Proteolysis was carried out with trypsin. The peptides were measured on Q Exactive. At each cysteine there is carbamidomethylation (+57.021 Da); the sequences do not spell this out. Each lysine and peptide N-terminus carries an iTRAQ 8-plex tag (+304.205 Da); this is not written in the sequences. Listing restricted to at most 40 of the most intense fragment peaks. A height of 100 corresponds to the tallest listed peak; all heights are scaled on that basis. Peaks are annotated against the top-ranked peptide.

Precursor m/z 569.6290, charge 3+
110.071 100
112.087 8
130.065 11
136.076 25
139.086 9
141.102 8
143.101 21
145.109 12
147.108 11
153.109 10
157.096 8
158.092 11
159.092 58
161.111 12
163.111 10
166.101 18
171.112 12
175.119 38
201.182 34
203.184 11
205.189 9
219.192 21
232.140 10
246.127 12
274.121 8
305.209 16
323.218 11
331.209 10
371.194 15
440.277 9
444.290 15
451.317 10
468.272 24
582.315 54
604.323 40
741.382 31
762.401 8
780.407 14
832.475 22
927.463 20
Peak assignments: 110.07 (imm H); 112.09 (imm R-NH3); 136.08 (imm Y); 157.10 (internal VG); 158.09 (y1-NH3); 159.09 (imm W); 175.12 (y1); 232.14 (y2); 246.13 (internal CI-CO); 274.12 (internal CI); 305.21 (tag ion); 331.21 (y3); 371.19 (y6++); 440.28 (a1); 444.29 (y4); 468.27 (b1); 582.32 (b2); 604.32 (y5); 741.38 (y6); 762.40 (b4-H2O); 780.41 (b4); 927.46 (y7)
Matches:
* YNPTWHCIVGR	99%
Modified residues: only the fixed ones | Elemental formula: C70[13C]7H115N22[15N]O19S | Monoisotopic mass: 1705.8665 Da | Mass error: -0.8 ppm | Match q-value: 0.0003 | Measured neutral mass: 1705.865 Da